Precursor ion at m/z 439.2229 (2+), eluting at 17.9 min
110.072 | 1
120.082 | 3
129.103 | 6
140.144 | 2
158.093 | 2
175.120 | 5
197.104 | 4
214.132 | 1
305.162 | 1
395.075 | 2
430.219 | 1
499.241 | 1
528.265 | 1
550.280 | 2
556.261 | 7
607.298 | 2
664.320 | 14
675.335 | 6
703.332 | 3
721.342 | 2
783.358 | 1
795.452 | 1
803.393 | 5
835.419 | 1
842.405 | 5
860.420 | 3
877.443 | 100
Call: GRGGGGGGFR (prob. 99%)
Mods: none
Monoisotopic mass: 876.4314 Da
Precursor mass error: -0.2 ppm
Bonds covered: 6 of 9
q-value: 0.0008
Annotation: 877.443 (precursor), 664.320 (y8), 556.261 (b8), 675.335 (a9), 803.393 (y9-NH3), 175.120 (y1), 197.104 (b2-NH3), 120.082 (F immonium), 703.332 (b9), 158.093 (y1-NH3), 607.298 (y7), 550.280 (y6), 214.132 (b2), 499.241 (b7), 430.219 (precursor-H2O^2), 528.265 (a8), 305.162 (y2-NH3)

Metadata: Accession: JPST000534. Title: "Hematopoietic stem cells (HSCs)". The analysed material came from Mus musculus. The study separates dormant and active mouse hematopoietic stem cells using a G0 marker and examines how basal cytoplasmic calcium regulates dormancy. Proteomic runs of hematopoietic stem cells were acquired. Sample details: material: hematopoietic stem cells. enzyme=trypsin. Instrument = Orbitrap Fusion Lumos.